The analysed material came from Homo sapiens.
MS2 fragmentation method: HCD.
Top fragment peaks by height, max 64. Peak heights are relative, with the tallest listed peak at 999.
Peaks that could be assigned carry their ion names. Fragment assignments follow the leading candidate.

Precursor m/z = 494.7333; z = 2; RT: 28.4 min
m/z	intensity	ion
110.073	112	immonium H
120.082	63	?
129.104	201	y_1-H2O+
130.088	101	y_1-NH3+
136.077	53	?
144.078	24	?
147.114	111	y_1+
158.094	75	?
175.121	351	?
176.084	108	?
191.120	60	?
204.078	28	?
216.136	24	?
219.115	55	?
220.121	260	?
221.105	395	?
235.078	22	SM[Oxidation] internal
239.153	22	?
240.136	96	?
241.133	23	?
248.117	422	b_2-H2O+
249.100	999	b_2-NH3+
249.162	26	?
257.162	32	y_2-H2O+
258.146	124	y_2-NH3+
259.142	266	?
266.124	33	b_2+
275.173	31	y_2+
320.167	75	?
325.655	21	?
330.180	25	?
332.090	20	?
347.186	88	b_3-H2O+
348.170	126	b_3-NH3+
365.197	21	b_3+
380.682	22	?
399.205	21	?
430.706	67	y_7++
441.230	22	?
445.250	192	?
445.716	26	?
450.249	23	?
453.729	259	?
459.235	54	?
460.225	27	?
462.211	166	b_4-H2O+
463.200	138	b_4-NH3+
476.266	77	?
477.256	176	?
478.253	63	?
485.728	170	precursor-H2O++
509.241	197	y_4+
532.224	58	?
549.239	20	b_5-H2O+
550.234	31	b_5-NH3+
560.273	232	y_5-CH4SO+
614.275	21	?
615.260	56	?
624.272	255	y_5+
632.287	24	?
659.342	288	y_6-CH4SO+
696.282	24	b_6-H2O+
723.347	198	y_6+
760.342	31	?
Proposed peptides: {"QHVDSM[Oxidation]QK": "secure, 99%"}
Modified residues: oxidation on M6
Formula: C39H65N13O15S
Calculated mass: 987.4444 Da
Explained intensity: 57%
Protein match: Monoglyceride lipase (MGLL, Q99685)
Location: 102-109
Taxon: Homo sapiens
Precursor neutral mass: 987.452 Da
Residues whose order the peaks leave open: S5-M6